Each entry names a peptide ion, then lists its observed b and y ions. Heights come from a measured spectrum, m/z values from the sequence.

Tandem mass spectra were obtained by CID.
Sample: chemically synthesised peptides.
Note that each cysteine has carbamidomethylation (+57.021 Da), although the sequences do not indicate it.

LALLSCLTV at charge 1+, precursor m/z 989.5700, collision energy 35
298.213; 2.4 b3
411.297; 4.8 b4
492.249; 9.5 y4
498.329; 6.0 b5
579.281; 14.3 y5
658.359; 56.0 b6
692.365; 15.5 y6
771.443; 86.9 b7
805.449; 26.2 y7
872.491; 100.0 b8
876.486; 1.2 y8

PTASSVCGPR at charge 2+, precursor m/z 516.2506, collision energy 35
175.119; 15.0 y1
199.108; 17.5 b2
270.145; 10.0 b3
272.172; 5.0 y2
294.650; 2.5 y5++
329.193; 17.5 y3
338.166; 5.0 y6++
357.177; 12.5 b4
381.682; 5.0 y7++
417.200; 5.0 y8++
444.209; 20.0 b5
467.724; 20.0 y9++
489.224; 57.5 y4
543.277; 7.5 b6
588.292; 22.5 y5
675.324; 35.0 y6
703.308; 12.5 b7
760.329; 5.0 b8
762.356; 47.5 y7
833.393; 100.0 y8
857.382; 5.0 b9
934.441; 30.0 y9

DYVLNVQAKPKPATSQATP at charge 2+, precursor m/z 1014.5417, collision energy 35
378.166; 23.0 b3
491.250; 8.0 b4
604.294; 1.0 y6
605.293; 13.0 b5
677.380; 1.0 b12++
704.361; 49.0 b6
712.399; 3.0 y14++
769.420; 5.0 y15++
772.384; 12.0 y8
825.962; 9.0 y16++
832.420; 9.0 b7
870.968; 7.0 b16++
875.497; 6.0 y17++
900.479; 4.0 y9
903.457; 31.0 b8
906.486; 10.0 b17++
957.028; 100.0 y18++
997.531; 57.0 y10
1031.552; 6.0 b9
1125.626; 22.0 y11
1128.605; 3.0 b10
1196.663; 20.0 y12
1256.700; 25.0 b11
1324.722; 13.0 y13
1423.790; 17.0 y14
1424.790; 11.0 b13
1525.837; 6.0 b14
1537.833; 8.0 y15
1612.869; 5.0 b15
1650.917; 2.0 y16
1811.965; 1.0 b17

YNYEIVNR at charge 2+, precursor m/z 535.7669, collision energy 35
175.119; 10.4 y1
278.114; 55.2 b2
289.162; 19.4 y2
315.682; 3.0 y5++
388.230; 52.2 y3
397.214; 7.5 y6++
441.177; 20.9 b3
454.235; 4.5 y7++
501.314; 49.2 y4
570.219; 17.9 b4
630.357; 43.3 y5
683.304; 13.4 b5
782.372; 7.5 b6
793.420; 100.0 y6
896.415; 6.0 b7
907.463; 6.0 y7

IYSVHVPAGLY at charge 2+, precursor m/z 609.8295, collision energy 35
182.081; 11.0 y1
277.155; 8.0 b2
295.165; 6.0 y2
352.187; 3.0 y3
364.187; 2.0 b3
423.224; 3.0 y4
463.255; 17.0 b4
471.756; 1.0 y9++
519.293; 100.0 b10++
520.277; 40.0 y5
553.287; 4.0 y10++
600.314; 27.0 b5
619.345; 5.0 y6
699.382; 37.0 b6
756.404; 5.0 y7
796.435; 2.0 b7
855.472; 3.0 y8
867.472; 9.0 b8
924.494; 29.0 b9
942.504; 33.0 y9
1037.578; 52.0 b10
1105.568; 1.0 y10

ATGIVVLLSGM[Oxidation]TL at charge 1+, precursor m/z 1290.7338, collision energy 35
380.185; 2.0 y3
437.206; 2.0 y4
442.266; 3.0 b5
524.238; 4.0 y5
541.334; 8.0 b6
637.323; 16.0 y6
654.419; 21.0 b7
750.407; 20.0 y7
767.503; 35.0 b8
849.475; 16.0 y8
854.535; 15.0 b9
911.556; 17.0 b10
948.543; 10.0 y9
1058.591; 58.0 b11
1061.627; 2.0 y10
1118.649; 6.0 y11
1159.639; 100.0 b12

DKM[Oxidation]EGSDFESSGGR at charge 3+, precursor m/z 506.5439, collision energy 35
232.140; 7.0 y2
244.129; 3.0 b2
289.162; 26.0 y3
296.638; 3.0 y6++
370.172; 11.0 y7++
376.194; 25.0 y4
390.147; 11.0 b7++
391.165; 2.0 b3
427.686; 6.0 y8++
463.226; 100.0 y5
471.202; 4.0 y9++
499.712; 2.0 y10++
520.207; 9.0 b4
528.203; 49.0 b9++
564.234; 1.0 y11++
571.719; 26.0 b10++
577.229; 2.0 b5
592.269; 24.0 y6
615.235; 18.0 b11++
637.751; 3.0 y12++
643.746; 2.0 b12++
664.261; 6.0 b6
739.337; 3.0 y7
779.288; 17.0 b7
854.364; 1.0 y8
926.356; 7.0 b8
1055.399; 3.0 b9

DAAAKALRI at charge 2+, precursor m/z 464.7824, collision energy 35
187.071; 24.0 b2
258.108; 45.0 b3
288.203; 5.0 y2
300.713; 9.0 y5++
329.146; 20.0 b4
336.232; 22.0 y6++
371.750; 71.0 y7++
399.235; 33.0 b8++
401.287; 18.0 y3
407.269; 100.0 y8++
472.324; 62.0 y4
528.278; 5.0 b6
600.419; 56.0 y5
641.362; 2.0 b7
671.456; 36.0 y6
742.493; 12.0 y7
797.463; 2.0 b8

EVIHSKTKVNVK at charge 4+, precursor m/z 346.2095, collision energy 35
147.113; 4.0 y1
230.150; 3.0 y4++
246.181; 2.0 y2
272.848; 1.0 y7+++
294.197; 1.0 y5++
301.859; 32.0 y8+++
342.202; 24.0 b3
344.721; 3.0 y6++
347.698; 80.0 b6++
360.224; 4.0 y3
379.552; 15.0 b10+++
385.240; 100.0 y10+++
398.222; 2.0 b7++
408.769; 1.0 y7++
412.575; 26.0 b11+++
418.263; 5.0 y11+++
452.285; 12.0 y8++
459.293; 6.0 y4
462.269; 2.0 b8++
511.803; 2.0 b9++
520.814; 7.0 y9++

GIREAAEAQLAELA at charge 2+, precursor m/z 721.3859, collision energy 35
327.214; 2.0 b3
332.182; 4.0 y3
399.709; 1.0 b8++
403.219; 4.0 y4
456.257; 2.0 b4
516.303; 5.0 y5
520.280; 8.0 b10++
527.294; 4.0 b5
555.799; 13.0 b11++
598.331; 13.0 b6
620.320; 100.0 b12++
636.333; 5.0 y12++
644.361; 9.0 y6
676.862; 98.0 b13++
692.875; 14.0 y13++
727.373; 6.0 b7
798.410; 8.0 b8
844.441; 5.0 y8
915.478; 3.0 y9
926.469; 14.0 b9
1039.553; 17.0 b10
1110.590; 15.0 b11
1239.633; 12.0 b12

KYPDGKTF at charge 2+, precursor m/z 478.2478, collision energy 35
166.086; 7.0 y1
267.134; 14.0 y2
292.166; 26.0 b2
332.669; 4.0 y6++
395.229; 15.0 y3
414.200; 11.0 y7++
452.250; 12.0 y4
504.245; 9.0 b4
561.267; 3.0 b5
567.277; 3.0 y5
664.330; 100.0 y6
689.362; 26.0 b6
790.409; 5.0 b7
827.393; 31.0 y7

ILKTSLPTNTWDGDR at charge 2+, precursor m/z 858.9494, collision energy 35
347.167; 13.0 y3
355.270; 3.0 b3
427.771; 2.0 b8++
456.318; 5.0 b4
462.194; 6.0 y4
482.710; 2.0 y8++
531.236; 3.0 y9++
543.350; 6.0 b5
587.778; 2.0 y10++
628.356; 6.0 b11++
631.294; 2.0 y11++
648.274; 6.0 y5
656.434; 37.0 b6
681.818; 1.0 y12++
685.869; 4.0 b12++
745.865; 35.0 y13++
749.321; 6.0 y6
753.487; 3.0 b7
771.894; 3.0 b14++
802.407; 9.0 y14++
964.412; 3.0 y8
968.578; 2.0 b9
1061.465; 100.0 y9
1069.625; 1.0 b10
1174.549; 14.0 y10
1255.704; 2.0 b11
1261.581; 21.0 y11
1362.628; 22.0 y12
1370.731; 11.0 b12
1490.723; 2.0 y13
1542.780; 5.0 b14

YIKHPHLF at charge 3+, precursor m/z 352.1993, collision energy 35
166.086; 55.6 y1
257.145; 13.9 y4++
271.658; 13.9 b4++
277.155; 19.4 b2
279.170; 19.4 y2
320.184; 22.2 b5++
325.674; 8.3 y5++
388.714; 52.8 b6++
389.722; 30.6 y6++
445.256; 100.0 b7++
446.264; 22.2 y7++
513.282; 16.7 y4